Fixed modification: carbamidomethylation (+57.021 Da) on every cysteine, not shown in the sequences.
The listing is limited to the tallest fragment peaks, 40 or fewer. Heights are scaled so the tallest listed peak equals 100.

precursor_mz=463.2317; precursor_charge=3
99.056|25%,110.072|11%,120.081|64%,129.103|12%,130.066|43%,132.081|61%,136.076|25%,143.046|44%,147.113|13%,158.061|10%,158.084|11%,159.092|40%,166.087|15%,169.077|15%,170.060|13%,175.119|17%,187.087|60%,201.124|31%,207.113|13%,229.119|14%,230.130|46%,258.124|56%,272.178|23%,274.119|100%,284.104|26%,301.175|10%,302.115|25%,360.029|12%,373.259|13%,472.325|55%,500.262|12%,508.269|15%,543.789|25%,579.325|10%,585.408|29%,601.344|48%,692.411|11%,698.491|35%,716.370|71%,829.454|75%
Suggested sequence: DWAWIDNRPSK 99%
Molecular formula: C63H90N18O18
Calculated monoisotopic mass: 1386.6680 Da
Intensity explained: 37%
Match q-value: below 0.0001
Neutral mass: 1386.673 Da
Residues the ladder does not order: D1-W2, N7-S10
Matched peaks:
y1 147.113
y5 601.344
y5 2+ 301.175
y6 716.370
y7 829.454
y8 2+ 508.269
y9 2+ 543.789
b2 302.115
y1-H2O 129.103
b2-H2O 284.104
a2 274.119
W immonium 159.092

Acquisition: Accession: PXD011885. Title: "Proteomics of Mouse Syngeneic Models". Sample from Mus musculus. The sample: strain: EL4; tumor type: T cell lymphoma; extract: membrane-enriched fraction. Proteins were subjected to digestion with trypsin. Instrument = Q Exactive; fragmentation = HCD.